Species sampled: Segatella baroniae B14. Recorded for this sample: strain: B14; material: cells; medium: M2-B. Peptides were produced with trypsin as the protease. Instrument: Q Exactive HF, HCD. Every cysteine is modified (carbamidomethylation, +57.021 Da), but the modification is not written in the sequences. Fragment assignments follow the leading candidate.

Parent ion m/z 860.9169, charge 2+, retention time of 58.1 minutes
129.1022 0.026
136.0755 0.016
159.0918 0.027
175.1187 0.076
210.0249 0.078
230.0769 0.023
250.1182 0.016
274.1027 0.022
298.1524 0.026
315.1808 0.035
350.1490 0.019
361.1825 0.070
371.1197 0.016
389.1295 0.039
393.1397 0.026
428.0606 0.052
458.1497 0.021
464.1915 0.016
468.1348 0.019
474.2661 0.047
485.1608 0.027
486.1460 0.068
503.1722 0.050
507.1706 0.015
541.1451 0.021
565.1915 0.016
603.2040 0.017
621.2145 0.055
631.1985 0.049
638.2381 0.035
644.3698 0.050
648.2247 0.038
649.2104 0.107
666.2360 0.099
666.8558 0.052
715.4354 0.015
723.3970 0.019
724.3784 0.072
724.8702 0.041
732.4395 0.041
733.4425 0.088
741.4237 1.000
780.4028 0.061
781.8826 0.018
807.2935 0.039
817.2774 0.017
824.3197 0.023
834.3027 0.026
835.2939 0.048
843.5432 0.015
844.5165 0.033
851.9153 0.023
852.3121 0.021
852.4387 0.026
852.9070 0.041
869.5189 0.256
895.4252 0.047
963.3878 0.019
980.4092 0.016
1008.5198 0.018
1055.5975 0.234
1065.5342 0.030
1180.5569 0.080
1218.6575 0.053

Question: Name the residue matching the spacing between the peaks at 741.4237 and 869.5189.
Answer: The peaks are 128.0952 apart, matching lysine (K) with residue mass 128.0950.

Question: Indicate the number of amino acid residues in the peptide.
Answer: 15 residues in total.

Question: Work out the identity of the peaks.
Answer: y1 +R (175.1187), y3 +GE (361.1825), y4 +I (474.2661), y6 +GL (644.3698), y7 +P (741.4237), y8 +K (869.5189), y9 +W (1055.5975), y10 +Y (1218.6575), y11++ +N (666.8558), y13++ +DD (781.8826), b3 +TGD (274.1027), b4 +D (389.1295), b5 +N (503.1722), b6 +Y (666.2360), b7 +W (852.3121), b8 +K (980.4092), b4-H2O (371.1197), b5-H2O (485.1608), b5-NH3 (486.1460), b6-H2O (648.2247), b6-NH3 (649.2104), b7-H2O (834.3027), b7-NH3 (835.2939), b8-NH3 (963.3878), a6 (638.2381), a7 (824.3197), parent-H2O++ (851.9153), int(DN) (230.0769), int(WK) (315.1808), int(YW) (350.1490), int(DNY) (393.1397), int(NYW) (464.1915), Y immonium (136.0755), W immonium (159.0918)

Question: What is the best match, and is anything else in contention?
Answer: TGDDNYWKPGLIGER
Conf.: 99%